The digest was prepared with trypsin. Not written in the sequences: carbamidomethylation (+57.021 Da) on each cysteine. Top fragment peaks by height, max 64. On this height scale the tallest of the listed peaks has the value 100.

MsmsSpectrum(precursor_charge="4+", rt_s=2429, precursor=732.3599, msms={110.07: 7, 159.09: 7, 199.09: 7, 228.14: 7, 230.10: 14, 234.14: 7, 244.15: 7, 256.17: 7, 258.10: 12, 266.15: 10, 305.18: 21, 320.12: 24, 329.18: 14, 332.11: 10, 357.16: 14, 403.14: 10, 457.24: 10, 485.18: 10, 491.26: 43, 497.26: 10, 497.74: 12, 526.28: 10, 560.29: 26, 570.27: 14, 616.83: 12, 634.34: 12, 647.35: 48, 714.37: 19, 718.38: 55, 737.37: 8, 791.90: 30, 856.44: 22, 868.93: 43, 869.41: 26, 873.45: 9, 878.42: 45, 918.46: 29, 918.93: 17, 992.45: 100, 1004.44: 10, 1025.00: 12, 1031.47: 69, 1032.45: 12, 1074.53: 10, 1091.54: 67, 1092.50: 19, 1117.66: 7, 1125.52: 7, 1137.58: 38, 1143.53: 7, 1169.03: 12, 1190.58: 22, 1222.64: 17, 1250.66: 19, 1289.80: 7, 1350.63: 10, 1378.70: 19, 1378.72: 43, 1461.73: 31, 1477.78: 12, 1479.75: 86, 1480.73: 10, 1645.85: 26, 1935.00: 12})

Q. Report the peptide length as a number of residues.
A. Its length is 27 residues.

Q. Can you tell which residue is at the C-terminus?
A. Lysine, written K.

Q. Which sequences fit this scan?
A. RVAAVETEHGSIQTPCVVNCAGVWASK
P(correct): 0.99

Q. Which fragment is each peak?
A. 234.14 [y2], 305.18 [y3], 491.26 [y4], 647.35 [y6], 718.38 [y7], 878.42 [y8], 992.45 [y9], 1091.54 [y10], 1190.58 [y11], 1350.63 [y12], 856.44 [b8], 497.26 [b9++], 1137.58 [b11], 1250.66 [b12], 1378.70 [b13], 1479.75 [b14], 526.28 [b15+++], 868.93 [b16++], 918.46 [b17++], 1935.00 [b18], 1025.00 [b19++], 616.83 [b12-H2O++], 1461.73 [b14-H2O], 329.18 [internal-SIQ], 570.27 [internal-PCVVN], 159.09 [immonium W]